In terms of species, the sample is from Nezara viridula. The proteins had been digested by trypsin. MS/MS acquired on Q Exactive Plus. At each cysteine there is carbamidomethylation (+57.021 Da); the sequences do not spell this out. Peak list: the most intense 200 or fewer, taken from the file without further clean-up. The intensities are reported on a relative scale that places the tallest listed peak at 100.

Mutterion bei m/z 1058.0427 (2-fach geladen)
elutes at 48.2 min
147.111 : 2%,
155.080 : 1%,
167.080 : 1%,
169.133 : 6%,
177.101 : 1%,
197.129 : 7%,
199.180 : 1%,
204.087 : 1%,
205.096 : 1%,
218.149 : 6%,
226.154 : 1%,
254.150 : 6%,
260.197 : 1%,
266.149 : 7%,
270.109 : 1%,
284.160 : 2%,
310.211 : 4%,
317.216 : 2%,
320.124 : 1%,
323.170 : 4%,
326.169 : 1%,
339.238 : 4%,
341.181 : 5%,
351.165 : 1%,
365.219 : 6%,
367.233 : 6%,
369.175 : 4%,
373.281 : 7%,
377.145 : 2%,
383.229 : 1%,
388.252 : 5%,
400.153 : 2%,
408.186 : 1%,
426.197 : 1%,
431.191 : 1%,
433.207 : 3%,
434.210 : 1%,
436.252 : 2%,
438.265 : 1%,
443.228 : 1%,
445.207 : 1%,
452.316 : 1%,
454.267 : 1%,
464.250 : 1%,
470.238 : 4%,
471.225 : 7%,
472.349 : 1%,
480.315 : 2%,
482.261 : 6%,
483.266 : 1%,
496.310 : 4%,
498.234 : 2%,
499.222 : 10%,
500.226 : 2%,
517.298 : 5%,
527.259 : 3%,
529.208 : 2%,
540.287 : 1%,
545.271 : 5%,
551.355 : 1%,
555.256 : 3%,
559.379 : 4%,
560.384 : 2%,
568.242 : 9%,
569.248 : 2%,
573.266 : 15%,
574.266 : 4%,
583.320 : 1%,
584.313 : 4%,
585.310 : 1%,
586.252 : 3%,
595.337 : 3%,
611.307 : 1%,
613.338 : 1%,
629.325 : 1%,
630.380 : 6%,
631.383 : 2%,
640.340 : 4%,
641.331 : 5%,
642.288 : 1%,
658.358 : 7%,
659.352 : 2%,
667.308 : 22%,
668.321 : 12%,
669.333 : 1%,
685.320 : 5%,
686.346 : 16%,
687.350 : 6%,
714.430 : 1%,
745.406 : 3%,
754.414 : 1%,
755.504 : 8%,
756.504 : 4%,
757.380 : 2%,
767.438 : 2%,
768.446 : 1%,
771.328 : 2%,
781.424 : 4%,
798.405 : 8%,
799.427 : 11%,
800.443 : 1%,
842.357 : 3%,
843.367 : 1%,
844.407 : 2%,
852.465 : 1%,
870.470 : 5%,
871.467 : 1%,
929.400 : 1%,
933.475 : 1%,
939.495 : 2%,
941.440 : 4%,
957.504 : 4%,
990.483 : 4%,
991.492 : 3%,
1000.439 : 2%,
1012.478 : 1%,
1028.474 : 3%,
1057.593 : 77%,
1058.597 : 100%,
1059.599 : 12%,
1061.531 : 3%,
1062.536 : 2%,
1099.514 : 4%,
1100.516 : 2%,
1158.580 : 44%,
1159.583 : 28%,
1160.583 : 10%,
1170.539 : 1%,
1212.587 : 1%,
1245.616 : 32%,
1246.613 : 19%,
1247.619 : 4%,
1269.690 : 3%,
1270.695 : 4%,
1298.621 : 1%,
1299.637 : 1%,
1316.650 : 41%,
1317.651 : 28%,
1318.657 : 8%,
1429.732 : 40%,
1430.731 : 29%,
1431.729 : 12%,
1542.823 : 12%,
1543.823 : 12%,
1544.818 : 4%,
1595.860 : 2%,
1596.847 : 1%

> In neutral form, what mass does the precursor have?
In daltons, 2114.071, from (m/z − 1.00728) × 2.

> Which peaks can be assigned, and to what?
y1 147.111, internal-GP 155.080, internal-PV-CO 169.133, a2 177.101, internal-PV 197.129, b2 205.096, y2 218.149, internal-GPV 254.150, internal-DGP 270.109, internal-PVI 310.211, y3 317.216, b3 320.124, internal-GPVI 367.233, internal-DGPV 369.175, b4 377.145, y4 388.252, y5 517.298, internal-PAGGMD 529.208, a6 545.271, b6-H2O 555.256, b6 573.266, b6 iso1 574.266, y6 630.380, y6 iso1 631.383, a7 658.358, b7 686.346, b7 iso1 687.350, y7 745.406, b8-H2O 781.424, b8 799.427, b9-H2O 852.465, b9 870.470, b9 iso1 871.467, y9 933.475, b10-H2O 939.495, b10 957.504, y10 990.483, y10 iso1 991.492, y11 1061.531, y11 iso1 1062.536, y12 1158.580, y12 iso1 1159.583, y12 iso2 1160.583, y13 1245.616, y13 iso1 1246.613, y13 iso2 1247.619, y14-H2O 1298.621, y14-NH3 1299.637, y14 1316.650, y14 iso1 1317.651, y14 iso2 1318.657, y15 1429.732, y15 iso1 1430.731, y15 iso2 1431.729, y16 1542.823, y16 iso1 1543.823, y16 iso2 1544.818

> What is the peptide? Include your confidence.
#1 GFDGPVIIASPAGGMDIEAVAK 0.99

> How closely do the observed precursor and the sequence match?
The calculated m/z is 1058.0432, so the error is -0.4 ppm.